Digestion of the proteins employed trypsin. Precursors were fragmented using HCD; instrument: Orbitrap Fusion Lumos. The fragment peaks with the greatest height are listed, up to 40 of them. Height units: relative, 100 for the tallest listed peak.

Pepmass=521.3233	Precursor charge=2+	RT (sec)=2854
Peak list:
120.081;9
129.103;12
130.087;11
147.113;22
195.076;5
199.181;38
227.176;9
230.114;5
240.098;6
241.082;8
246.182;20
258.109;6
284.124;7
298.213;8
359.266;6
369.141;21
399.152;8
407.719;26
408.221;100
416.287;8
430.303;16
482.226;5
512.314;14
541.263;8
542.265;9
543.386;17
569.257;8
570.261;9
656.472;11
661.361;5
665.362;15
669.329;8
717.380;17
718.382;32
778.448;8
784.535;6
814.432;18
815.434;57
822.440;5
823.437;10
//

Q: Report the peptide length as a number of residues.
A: Number of residues: 9.

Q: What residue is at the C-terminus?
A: K, that is, lysine.

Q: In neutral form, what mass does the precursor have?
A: 1040.632 Da, found by subtracting 1.00728 from the m/z and multiplying the difference by 2.

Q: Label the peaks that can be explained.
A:
129.103 y1-H2O
130.087 y1-NH3
147.113 y1
230.114 a2
240.098 b2-H2O
241.082 b2-NH3
246.182 y2
258.109 b2
298.213 internal IIA
359.266 y3
369.141 b3-NH3
430.303 y4
482.226 b4-NH3
512.314 prec-H2O^2+
543.386 y5
656.472 y6
665.362 b6-H2O
778.448 b7-H2O
784.535 y7

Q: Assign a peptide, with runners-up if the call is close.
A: QEQIIAIVK (confidence 0.90)

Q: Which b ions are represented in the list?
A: b2.

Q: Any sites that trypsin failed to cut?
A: The peptide contains none.

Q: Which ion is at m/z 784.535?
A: The peak at m/z 784.535 belongs to y7, i.e. the last 7 residues (QIIAIVK), charge 1+.